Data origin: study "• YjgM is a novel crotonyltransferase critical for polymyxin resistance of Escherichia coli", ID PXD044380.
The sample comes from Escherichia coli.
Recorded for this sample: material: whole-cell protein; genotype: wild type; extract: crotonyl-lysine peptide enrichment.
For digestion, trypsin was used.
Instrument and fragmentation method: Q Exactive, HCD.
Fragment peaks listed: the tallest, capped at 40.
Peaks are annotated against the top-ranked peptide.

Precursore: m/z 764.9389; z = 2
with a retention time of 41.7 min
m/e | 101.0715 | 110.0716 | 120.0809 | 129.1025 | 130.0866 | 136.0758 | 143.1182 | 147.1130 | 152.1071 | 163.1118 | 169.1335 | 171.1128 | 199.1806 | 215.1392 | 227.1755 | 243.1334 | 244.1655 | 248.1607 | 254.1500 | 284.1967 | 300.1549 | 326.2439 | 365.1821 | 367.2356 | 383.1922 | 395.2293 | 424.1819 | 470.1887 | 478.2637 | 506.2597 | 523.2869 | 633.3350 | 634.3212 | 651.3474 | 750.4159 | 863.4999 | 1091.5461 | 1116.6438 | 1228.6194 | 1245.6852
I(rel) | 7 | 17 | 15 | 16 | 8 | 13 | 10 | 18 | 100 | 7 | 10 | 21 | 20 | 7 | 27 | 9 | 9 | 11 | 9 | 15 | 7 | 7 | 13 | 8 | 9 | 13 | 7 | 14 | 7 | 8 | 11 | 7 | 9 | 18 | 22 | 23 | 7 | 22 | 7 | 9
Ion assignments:
147.1130 → y1
248.1607 → y2
395.2293 → y3
523.2869 → y4
651.3474 → y5
750.4159 → y6
863.4999 → y7
1116.6438 → y9
1245.6852 → y10
171.1128 → b2
284.1967 → b3
129.1025 → y1-H2O
130.0866 → y1-NH3
506.2597 → y4-NH3
633.3350 → y5-H2O
634.3212 → y5-NH3
143.1182 → a2
215.1392 → internal LE-CO
243.1334 → internal LE
254.1500 → internal GK(+68.03)
300.1549 → internal GLE
365.1821 → internal EGK(+68.03)-H2O
367.2356 → internal GK(+68.03)L
383.1922 → internal EGK(+68.03)
101.0715 → Imm-Q
120.0809 → Imm-F
Shortlist:
#1 LGLEGK(+68.03)LVQQFTK | 99%
Formula: C71H117N17O20
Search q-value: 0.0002
Protein match: Succinate--CoA ligase [ADP-forming] subunit beta (sucC, P0A838)
Location: 167-179